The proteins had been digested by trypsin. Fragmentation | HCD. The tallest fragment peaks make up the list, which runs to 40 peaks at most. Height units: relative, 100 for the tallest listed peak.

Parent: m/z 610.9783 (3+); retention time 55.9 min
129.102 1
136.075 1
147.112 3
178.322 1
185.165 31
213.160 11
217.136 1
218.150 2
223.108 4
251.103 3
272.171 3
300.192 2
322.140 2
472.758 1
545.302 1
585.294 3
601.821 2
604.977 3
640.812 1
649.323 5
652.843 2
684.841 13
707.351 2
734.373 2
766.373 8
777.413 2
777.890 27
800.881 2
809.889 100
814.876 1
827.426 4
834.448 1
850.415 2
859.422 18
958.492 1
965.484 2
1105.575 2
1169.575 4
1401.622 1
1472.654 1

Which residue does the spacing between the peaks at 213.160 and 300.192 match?
Gap: 87.032 | Match: serine (S) | Residue mass: 87.032

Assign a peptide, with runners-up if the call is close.
IVSYAQGFMLM[Oxidation]REAAK - 0.95

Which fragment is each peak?
129.10 is y(1)-H2O, 136.08 is immonium Y, 147.11 is y(1), 185.17 is a(2), 213.16 is b(2), 218.15 is y(2), 223.11 is internal SY-CO, 251.10 is internal SY, 300.19 is b(3), 322.14 is internal SYA, 585.29 is y(10)++, 604.98 is precursor-H2O+++, 640.81 is y(11)-NH3++, 649.32 is y(11)++, 652.84 is y(12)-CH4SO++, 684.84 is y(12)++, 707.35 is b(12)++, 734.37 is y(13)-CH4SO++, 766.37 is y(13)++, 777.89 is y(14)-CH4SO++, 800.88 is y(14)-H2O++, 809.89 is y(14)++, 827.43 is y(15)-CH4SO++, 834.45 is y(7), 850.42 is y(15)-H2O++, 859.42 is y(15)++, 965.48 is y(8), 1105.58 is y(10)-CH4SO, 1169.58 is y(10)

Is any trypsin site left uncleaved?
The missed-cleavage count is 1, with no cut after R12.

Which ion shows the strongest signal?
You are looking at y(14)++ at m/z 809.889, which corresponds to the last 14 residues (SYAQGFMLMREAAK), charge 2+.